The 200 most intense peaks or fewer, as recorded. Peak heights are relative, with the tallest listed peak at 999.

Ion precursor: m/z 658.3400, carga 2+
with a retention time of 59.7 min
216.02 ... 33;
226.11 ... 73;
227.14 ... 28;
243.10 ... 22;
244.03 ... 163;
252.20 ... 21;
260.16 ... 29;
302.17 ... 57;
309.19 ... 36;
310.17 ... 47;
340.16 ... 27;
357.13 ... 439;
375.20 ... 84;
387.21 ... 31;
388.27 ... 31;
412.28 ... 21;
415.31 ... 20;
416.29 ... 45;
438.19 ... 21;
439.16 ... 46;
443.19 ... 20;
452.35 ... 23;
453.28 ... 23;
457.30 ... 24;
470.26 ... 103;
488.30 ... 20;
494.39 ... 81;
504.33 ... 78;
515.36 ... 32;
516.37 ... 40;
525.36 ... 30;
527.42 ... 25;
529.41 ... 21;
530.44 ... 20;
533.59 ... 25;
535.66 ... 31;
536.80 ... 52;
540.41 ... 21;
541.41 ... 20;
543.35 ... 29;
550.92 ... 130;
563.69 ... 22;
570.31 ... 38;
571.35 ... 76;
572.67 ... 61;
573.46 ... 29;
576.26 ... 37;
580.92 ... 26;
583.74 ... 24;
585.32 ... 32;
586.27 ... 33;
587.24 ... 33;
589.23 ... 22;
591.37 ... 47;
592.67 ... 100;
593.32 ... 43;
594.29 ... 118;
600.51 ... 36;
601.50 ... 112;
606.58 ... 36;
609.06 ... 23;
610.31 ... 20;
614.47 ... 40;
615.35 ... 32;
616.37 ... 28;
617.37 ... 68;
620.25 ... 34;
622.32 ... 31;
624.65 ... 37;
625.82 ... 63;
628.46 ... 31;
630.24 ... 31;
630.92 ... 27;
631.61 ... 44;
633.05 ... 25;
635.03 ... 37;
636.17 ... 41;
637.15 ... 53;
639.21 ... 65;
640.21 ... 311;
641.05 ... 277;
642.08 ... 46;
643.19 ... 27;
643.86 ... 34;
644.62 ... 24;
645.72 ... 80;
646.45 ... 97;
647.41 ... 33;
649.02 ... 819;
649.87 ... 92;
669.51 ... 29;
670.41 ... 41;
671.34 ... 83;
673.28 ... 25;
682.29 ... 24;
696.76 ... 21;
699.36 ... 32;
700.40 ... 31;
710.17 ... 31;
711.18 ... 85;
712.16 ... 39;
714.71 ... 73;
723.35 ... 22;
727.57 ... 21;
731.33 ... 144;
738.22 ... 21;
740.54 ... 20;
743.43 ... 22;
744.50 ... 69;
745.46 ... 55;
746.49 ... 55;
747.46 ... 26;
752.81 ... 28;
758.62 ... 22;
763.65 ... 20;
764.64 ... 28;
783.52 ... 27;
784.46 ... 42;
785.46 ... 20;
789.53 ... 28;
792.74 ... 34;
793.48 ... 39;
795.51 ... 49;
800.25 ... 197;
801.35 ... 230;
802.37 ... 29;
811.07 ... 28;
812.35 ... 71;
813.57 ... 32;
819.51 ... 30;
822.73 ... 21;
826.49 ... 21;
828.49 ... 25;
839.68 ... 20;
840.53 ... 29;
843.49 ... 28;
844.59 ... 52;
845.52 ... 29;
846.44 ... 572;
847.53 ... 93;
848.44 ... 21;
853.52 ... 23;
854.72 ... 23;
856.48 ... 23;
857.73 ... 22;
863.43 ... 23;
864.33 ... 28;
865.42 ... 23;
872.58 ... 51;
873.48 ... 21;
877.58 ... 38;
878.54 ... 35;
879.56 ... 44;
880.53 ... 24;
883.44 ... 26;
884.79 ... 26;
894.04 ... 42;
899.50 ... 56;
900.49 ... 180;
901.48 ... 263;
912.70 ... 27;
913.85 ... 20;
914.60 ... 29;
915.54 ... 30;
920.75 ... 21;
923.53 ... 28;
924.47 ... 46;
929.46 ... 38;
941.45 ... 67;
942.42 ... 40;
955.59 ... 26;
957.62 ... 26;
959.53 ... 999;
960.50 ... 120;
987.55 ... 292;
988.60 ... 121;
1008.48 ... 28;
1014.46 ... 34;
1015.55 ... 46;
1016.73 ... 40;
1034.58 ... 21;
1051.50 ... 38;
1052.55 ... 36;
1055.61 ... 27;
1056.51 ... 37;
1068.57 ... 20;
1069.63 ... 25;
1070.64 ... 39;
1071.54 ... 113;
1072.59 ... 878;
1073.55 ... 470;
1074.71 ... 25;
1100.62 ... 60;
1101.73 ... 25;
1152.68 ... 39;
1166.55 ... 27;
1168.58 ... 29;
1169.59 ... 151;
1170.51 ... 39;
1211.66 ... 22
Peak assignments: 260.16 y2 +IK, 375.20 y3 +D, 504.33 y4 +E, 617.37 y5 +I, 731.33 y6 +N, 846.44 y7 +D, 959.53 y8 +I, 1072.59 y9 +I, 601.50 y10++ +E, 244.03 b2 +NE, 357.13 b3 +I, 470.26 b4 +I, 585.32 b5 +D, 699.36 b6 +N, 1056.51 b9 +IED, 1169.59 b10 +I, 226.11 b2-H2O, 340.16 b3-NH3, 682.29 b6-NH3, 924.47 b8-NH3, 671.34 a6, 649.02 prec-H2O++, 847.53 y7 13C, 960.50 y8 13C, 1073.55 y9 13C, 1170.51 b10 13C
Sequence: NEIIDNIEDIK (99%)
Chemical formula: C56H94N14O22; Precursor error: -1.0 ppm; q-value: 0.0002; From protein: Cysteine desulfurase (iscS1, Q189U9); Precursor neutral mass: 1314.665 Da

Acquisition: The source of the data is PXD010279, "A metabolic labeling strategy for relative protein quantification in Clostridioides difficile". Biological source: Clostridioides difficile 630. Cytosolic protein from sonicated cells, 14N sample mixed 1:1 with 15N heavy standard, SDS-PAGE with 10 gel slices, in-gel trypsin digestion, iRT peptides; nanoLC C18 80 min gradient, LTQ Orbitrap Velos Pro, top-20 DDA. The proteins had been digested by trypsin. Instrument used: LTQ Orbitrap Velos. Fragmentation used: CID. Fragment tolerance: 0.5 m/z.